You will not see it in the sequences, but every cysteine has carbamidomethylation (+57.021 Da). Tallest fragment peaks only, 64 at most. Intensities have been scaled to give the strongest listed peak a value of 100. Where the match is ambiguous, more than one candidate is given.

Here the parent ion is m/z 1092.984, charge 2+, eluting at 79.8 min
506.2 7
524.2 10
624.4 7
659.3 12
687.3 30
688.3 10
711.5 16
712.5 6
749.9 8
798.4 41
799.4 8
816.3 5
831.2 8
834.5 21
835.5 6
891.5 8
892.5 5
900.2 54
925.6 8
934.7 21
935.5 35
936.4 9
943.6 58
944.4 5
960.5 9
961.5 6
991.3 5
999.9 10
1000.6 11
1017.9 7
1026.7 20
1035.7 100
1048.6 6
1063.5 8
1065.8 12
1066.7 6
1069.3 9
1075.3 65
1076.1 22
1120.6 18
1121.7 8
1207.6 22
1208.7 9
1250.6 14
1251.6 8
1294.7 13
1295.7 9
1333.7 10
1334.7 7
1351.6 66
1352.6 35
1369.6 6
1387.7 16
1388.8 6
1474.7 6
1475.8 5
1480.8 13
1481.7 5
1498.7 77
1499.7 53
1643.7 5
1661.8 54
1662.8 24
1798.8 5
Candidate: DALSHYFGSSGQHSSYFER[Label:13C(6)15N(4)] [very high, 99%]
Molecular formula: C90[13C]6H131N23[15N]4O32
Monoisotopic mass: 2183.9536 Da
Explained intensity: 85%
Bond coverage: 15 of 18
Organism: Staphylococcus aureus
Observed mass: 2183.953 Da
Order not shown by the fragments: Y16-R19
Annotation:
506.2	b5-H2O
524.2	b5
624.4	y4
659.3	a6
687.3	b6
688.3	b6 13C
711.5	y5
712.5	y5 13C
749.9	y13^2
798.4	y6
799.4	y6 13C
816.3	b7-H2O
834.5	b7
835.5	b7 13C
891.5	b8
892.5	b8 13C
900.2	y15^2
935.5	y7
936.4	y7 13C
943.6	y16^2
960.5	b9-H2O
961.5	b9-H2O 13C
999.9	y17^2
1026.7	y18-H2O^2
1035.7	y18^2
1048.6	b10-NH3
1063.5	y8
1120.6	y9
1121.7	y9 13C
1207.6	y10
1208.7	y10 13C
1250.6	b12
1251.6	b12 13C
1294.7	y11
1295.7	y11 13C
1333.7	y12-H2O
1334.7	y12-H2O 13C
1351.6	y12
1352.6	y12 13C
1369.6	b13-H2O
1387.7	b13
1388.8	b13 13C
1474.7	b14
1475.8	b14 13C
1480.8	y13-H2O
1498.7	y13
1499.7	y13 13C
1643.7	y14-H2O
1661.8	y14
1662.8	y14 13C
1798.8	y15

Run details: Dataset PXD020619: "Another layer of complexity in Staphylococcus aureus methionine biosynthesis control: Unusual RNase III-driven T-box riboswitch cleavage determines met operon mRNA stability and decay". Species sampled: Staphylococcus aureus subsp. aureus str. Newman. Digestion protease: trypsin. Peptide fragmentation: CID. The fragment scans are low resolution (about ±0.5 m/z).